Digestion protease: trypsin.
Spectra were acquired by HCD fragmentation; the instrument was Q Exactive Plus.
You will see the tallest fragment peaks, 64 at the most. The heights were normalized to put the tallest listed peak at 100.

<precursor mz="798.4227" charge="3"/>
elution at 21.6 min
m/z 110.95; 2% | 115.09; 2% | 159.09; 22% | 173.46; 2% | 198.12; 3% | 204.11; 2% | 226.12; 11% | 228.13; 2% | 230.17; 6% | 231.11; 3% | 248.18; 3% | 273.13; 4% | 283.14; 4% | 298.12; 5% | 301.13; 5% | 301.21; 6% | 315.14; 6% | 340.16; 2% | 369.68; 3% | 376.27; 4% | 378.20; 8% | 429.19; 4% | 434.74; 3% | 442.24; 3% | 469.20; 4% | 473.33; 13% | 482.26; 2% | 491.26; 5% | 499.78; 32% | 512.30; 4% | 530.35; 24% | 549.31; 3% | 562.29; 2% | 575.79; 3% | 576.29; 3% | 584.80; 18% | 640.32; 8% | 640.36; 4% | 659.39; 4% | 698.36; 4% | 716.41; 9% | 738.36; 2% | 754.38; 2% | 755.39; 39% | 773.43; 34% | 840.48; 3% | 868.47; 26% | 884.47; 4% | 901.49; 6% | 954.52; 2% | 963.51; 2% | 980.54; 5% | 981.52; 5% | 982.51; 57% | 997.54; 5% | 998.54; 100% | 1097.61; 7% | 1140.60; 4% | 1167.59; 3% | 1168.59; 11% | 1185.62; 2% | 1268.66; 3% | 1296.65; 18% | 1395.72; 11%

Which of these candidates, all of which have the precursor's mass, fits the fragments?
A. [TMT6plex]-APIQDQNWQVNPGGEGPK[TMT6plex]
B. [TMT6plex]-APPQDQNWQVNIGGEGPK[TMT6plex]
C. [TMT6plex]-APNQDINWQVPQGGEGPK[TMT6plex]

Pick C, [TMT6plex]-APNQDINWQVPQGGEGPK[TMT6plex]. Matched b and y ions: 7 for A, 7 for B and 20 for C.

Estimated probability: 0.99
Fragment ions:
y8: 998.54
b7: 982.51
b5: 755.39
y6: 773.43
y8 2+: 499.78
b6: 868.47
y3: 530.35
immonium W: 159.09
b9: 1296.65
y2: 473.33
int(PQ): 226.12
b8: 1168.59
b10: 1395.72
y5: 716.41
y9: 1097.61
b1: 301.21
whole tag: 230.17
int(WQ): 315.14
y7: 901.49
y8-NH3: 981.52
y8-H2O: 980.54
int(NW): 301.13
y8-NH3 2+: 491.26
int(NW-CO): 273.13
int(NWQ): 429.19
y1: 376.27
y4: 659.39
b4: 640.36
y17 3+: 698.36
int(PQGGE): 469.20
y7-NH3: 884.47
int(PQG): 283.14
a8: 1140.60
b3: 512.30
y9 2+: 549.31
int(PQ-CO): 198.12
y7-H2O 2+: 442.24
a6: 840.48
a9: 1268.66
int(PNQ): 340.16
int(IN): 228.13
a7: 954.52
b5-NH3: 738.36